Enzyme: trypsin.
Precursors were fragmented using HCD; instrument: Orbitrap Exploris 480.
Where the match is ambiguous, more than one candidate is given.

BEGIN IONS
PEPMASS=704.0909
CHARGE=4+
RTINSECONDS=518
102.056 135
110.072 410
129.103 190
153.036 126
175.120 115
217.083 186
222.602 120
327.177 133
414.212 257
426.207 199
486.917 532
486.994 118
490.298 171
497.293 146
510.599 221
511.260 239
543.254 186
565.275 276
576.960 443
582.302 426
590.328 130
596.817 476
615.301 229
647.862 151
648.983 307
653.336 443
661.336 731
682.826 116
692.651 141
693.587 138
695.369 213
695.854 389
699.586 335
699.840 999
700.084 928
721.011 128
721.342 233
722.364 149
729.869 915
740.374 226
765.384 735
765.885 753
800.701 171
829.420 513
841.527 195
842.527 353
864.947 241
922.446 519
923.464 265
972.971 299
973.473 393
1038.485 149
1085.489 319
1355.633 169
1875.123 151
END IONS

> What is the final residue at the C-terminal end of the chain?
Arginine [R].

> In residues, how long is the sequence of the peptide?
Length: 27 residues.

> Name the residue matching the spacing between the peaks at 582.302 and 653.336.
Peak-to-peak difference 71.034; matches alanine (A), residue mass 71.037.

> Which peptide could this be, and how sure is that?
1. RDAAPAASETDAQAHEAGGQPREPQPR | 0.99

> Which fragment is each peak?
102.056 [immonium E], 110.072 [immonium H], 175.120 [y1], 217.083 [int(SE)], 327.177 [b7²⁺], 414.212 [b4], 426.207 [b9-H2O²⁺], 486.917 [y13³⁺], 497.293 [y4], 510.599 [y14³⁺], 511.260 [b5], 543.254 [b11²⁺], 565.275 [b6-NH3], 576.960 [y16³⁺], 582.302 [b6], 596.817 [y11²⁺], 615.301 [y17³⁺], 648.983 [y18³⁺], 653.336 [b7], 661.336 [y12²⁺], 699.586 [parent-H2O⁴⁺], 699.840 [parent-NH3⁴⁺], 721.011 [y20³⁺], 721.342 [y13-NH3²⁺], 722.364 [b8-H2O], 729.869 [y13²⁺], 740.374 [b8], 765.384 [y14²⁺], 765.885 [y14²⁺ iso1], 829.420 [y15²⁺], 864.947 [y16²⁺], 922.446 [y17²⁺], 972.971 [y18²⁺], 973.473 [y18²⁺ iso1], 1085.489 [b11], 1355.633 [b14]